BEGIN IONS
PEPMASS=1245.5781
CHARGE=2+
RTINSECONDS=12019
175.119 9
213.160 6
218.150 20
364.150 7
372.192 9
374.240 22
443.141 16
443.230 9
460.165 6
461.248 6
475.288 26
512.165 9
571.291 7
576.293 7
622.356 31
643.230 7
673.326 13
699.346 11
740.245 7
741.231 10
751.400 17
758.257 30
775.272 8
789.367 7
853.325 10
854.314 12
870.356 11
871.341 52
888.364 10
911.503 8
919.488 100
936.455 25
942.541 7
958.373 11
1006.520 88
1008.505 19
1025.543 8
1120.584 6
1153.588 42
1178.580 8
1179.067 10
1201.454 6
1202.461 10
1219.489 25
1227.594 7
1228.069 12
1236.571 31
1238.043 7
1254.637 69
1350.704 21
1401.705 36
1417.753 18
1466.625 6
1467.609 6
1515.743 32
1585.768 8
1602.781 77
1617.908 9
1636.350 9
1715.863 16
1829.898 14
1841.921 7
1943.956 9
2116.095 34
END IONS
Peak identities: y2 +AK (218.150) | y4 +GV (374.240) | y5 +T (475.288) | y6 +F (622.356) | y7 +E (751.400) | y9 +PA (919.488) | y10 +S (1006.520) | y11 +F (1153.588) | y12 +T (1254.637) | y13 +F (1401.705) | y14 +N (1515.743) | y15 +S (1602.781) | y16 +L (1715.863) | y17 +N (1829.898) | y18 +N (1943.956) | b4 (460.165) | b8 (888.364) | b4-NH3 (443.141) | b6-H2O (643.230) | b7-NH3 (758.257) | b8-H2O (870.356) | b8-NH3 (871.341) | b9-NH3 (958.373) | b11-NH3 (1219.489) | b13-H2O (1466.625) | b13-NH3 (1467.609) | p-H2O++ (1236.571)
Assignment: QDDTSNNLSNFTFSPAEFTGVAK (high, 99%)
Mods: none
Elemental formula: C108H160N28O40
Calculated monoisotopic mass: 2489.1347 Da
Mass error: +2.8 ppm
Bond coverage: 16 of 22

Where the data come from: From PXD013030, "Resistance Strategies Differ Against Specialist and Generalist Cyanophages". Sample conditions: organism: Synechococcus; treatment: cyanophage infection. Digest: trypsin. Acquisition: HCD on Q Exactive.